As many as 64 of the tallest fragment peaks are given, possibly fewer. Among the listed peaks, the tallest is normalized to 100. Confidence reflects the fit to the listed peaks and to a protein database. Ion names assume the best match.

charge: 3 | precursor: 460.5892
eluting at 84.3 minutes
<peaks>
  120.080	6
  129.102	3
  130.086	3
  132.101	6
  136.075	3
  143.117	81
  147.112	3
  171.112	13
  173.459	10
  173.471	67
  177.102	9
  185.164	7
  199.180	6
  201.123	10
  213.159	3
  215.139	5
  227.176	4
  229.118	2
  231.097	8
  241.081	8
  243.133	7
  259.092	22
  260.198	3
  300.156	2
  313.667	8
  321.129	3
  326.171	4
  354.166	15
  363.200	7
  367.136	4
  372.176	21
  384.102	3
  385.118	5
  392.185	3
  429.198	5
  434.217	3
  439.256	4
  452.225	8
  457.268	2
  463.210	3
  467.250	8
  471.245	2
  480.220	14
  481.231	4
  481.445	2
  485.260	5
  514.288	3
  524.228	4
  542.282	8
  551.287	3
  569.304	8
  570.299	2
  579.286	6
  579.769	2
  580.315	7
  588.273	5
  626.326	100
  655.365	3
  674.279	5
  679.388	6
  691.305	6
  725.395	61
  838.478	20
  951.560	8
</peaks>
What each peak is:
y6	626.33
a2	143.12
y7	725.40
EE internal	259.09
LEE internal	372.18
y8	838.48
LEE-H2O internal	354.17
b2	171.11
y6^2+	313.67
b5	542.28
EE-H2O internal	241.08
y9	951.56
y5	569.30
EE-CO internal	231.10
y7^2+	363.20
LE internal	243.13
LV-CO internal	185.16
LL-CO internal	199.18
LEEL internal	485.26
LE-CO internal	215.14
b4	429.20
GGS[Formyl]H internal	367.14
LL internal	227.18
y1	147.11
y1-H2O	129.10
a5	514.29
y1-NH3	130.09
y2	260.20
LV internal	213.16
b6	655.37
b3	300.16
Peptide candidates:
1. GLEELLVGGS[Formyl]HLK, probability 85%
2. other, probability 15%
Formula: C61H102N16O20 | Calculated monoisotopic mass: 1378.7456 Da | Share of listed intensity explained: 66% | Backbone bonds with an ion: 9 of 12 | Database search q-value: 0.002 | Precursor neutral mass: 1378.746 Da

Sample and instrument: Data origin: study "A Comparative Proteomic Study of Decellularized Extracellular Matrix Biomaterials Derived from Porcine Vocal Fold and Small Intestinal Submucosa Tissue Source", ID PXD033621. organism=Sus scrofa. The sample: material: small intestinal submucosa; treatment: decellularized (commercial). Proteolysis: trypsin. MS instrument: Orbitrap Fusion.